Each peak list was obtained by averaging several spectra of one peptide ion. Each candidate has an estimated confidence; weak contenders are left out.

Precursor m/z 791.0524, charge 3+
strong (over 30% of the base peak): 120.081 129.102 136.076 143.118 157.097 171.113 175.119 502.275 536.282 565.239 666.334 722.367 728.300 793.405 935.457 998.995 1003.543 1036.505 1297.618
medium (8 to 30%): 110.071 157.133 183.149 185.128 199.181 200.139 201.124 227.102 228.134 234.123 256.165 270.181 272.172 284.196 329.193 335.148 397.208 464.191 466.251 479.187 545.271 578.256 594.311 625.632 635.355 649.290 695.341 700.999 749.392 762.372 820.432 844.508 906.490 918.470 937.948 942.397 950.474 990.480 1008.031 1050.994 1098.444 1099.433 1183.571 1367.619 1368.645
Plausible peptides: {"LLPE(co2)HDVAYDGNPLAQQHGPR": "high, 99%"}
Share of listed intensity explained: 28%
Backbone bonds with an ion: 11 of 20
Protein: Ribosomal small subunit pseudouridine synthase A (rsuA, P0AA43)
Protein's organism: Escherichia coli
What each peak is:
110.071	immonium H
136.076	immonium Y
175.119	y1+
199.181	a2+
272.172	y2+
329.193	y3+
397.208	y7++
466.251	y4+
502.275	y9++
594.311	y5+
722.367	y6+
762.372	y14++
793.405	y7+
906.490	y8+
937.948	y17++
1003.543	y9+

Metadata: The sample was sourced from Escherichia coli. These are HCD spectra.